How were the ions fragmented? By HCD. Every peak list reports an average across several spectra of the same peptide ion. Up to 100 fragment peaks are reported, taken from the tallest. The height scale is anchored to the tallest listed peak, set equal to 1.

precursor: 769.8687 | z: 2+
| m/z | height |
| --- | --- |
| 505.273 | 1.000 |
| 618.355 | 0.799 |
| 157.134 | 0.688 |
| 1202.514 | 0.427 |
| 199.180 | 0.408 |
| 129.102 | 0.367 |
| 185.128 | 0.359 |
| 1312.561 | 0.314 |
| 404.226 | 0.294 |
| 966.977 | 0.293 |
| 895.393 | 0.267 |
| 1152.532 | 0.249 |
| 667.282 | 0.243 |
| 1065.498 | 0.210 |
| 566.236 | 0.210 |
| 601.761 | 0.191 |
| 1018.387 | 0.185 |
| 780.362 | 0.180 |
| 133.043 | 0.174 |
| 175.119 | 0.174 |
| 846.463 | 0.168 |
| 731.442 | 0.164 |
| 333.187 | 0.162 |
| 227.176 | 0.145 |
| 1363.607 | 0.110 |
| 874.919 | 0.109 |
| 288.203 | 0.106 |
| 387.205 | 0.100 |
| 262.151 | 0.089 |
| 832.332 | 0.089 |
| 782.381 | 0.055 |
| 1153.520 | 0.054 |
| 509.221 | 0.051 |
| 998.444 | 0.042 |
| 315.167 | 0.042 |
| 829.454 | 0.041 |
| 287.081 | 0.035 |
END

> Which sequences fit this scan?
IIC(+57.02)SGLDLTGSC(+57.02)SR (secure)

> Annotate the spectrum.
133.043 is imm C(cam), 175.119 is y1, 199.180 is a2, 227.176 is b2, 262.151 is y2, 387.205 is b3, 566.236 is y5, 667.282 is y6, 780.362 is y7, 895.393 is y8, 1065.498 is y10, 1152.532 is y11, 1153.520 is y11 M+1, 1312.561 is y12